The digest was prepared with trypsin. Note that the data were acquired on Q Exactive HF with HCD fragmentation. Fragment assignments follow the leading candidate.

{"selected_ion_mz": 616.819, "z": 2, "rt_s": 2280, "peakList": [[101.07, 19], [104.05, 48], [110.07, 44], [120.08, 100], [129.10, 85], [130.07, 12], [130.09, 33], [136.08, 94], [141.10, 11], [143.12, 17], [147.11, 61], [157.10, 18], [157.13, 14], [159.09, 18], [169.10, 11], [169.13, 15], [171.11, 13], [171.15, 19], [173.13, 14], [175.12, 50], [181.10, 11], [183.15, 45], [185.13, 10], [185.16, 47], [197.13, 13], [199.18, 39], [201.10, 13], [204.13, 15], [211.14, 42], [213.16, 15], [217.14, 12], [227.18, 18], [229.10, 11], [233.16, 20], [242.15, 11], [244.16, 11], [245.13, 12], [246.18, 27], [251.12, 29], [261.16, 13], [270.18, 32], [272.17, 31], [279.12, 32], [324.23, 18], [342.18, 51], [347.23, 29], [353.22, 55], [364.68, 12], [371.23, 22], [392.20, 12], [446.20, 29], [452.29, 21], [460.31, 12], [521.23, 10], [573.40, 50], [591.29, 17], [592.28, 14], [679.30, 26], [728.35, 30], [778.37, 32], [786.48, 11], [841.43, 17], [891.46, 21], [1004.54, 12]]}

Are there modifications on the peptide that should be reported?
No modifications to list.

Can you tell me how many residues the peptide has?
10 amino acid residues.

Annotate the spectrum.
y1 +R (175.12); y5 (591.29); y6 +H (728.35); y6++ (364.68); y7 +I (841.43); b2 +MF (279.12); b3 +I (392.20); a2 (251.12); Imm-M (104.05); Imm-H (110.07); Imm-F (120.08)

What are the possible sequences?
1. MFIIHEVMGR | 95%